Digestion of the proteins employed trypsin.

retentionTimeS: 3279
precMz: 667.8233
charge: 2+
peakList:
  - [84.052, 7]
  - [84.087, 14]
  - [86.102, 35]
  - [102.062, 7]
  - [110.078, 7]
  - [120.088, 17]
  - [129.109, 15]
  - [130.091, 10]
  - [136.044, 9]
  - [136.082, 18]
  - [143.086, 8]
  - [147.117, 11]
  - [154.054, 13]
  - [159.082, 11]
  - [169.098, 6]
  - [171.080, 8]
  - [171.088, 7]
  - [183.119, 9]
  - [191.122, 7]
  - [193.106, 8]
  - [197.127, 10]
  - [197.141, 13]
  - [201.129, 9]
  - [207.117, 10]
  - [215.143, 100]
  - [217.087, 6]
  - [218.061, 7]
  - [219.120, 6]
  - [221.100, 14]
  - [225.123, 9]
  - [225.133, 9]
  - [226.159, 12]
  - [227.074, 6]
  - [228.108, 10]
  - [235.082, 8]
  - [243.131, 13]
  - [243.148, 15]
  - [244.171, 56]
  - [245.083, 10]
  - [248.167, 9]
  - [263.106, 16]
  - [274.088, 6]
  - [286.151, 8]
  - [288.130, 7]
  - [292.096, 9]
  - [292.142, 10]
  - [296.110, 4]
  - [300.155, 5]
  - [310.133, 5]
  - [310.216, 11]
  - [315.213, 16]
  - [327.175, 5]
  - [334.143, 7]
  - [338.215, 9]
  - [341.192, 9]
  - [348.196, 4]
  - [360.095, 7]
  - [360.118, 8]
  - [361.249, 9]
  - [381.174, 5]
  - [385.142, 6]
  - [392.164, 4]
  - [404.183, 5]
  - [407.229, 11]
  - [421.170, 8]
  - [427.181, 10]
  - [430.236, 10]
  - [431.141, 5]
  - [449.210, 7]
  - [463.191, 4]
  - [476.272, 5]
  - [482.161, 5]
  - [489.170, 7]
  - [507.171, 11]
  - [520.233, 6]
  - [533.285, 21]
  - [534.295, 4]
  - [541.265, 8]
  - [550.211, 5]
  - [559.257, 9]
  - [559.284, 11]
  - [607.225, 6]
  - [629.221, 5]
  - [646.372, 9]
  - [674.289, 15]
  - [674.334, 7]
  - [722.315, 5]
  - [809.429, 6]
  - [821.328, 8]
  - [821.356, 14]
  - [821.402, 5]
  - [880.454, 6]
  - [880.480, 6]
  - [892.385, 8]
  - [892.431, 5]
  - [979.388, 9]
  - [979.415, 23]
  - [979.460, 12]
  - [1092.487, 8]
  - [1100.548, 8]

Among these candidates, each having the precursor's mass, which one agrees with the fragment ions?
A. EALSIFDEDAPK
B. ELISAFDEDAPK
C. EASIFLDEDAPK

It is B, ELISAFDEDAPK. Series b and y, matched ions: 7 for A, 11 for B and 7 for C.

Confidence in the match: very strong, 99%
Annotation:
y1 147.117
y2 244.171
y3 315.213
y4 430.236
y5 559.284
y6 674.289
y7 821.356
y8 892.385
y9 979.415
y10 1092.487
b2 243.131
y1-NH3 130.091
y5-H2O 541.265
b2-H2O 225.123
b3-H2O 338.215
a2 215.143
internal-DED 360.095
internal-SAFD 421.170
internal-DEDA 431.141
internal-FDED 507.171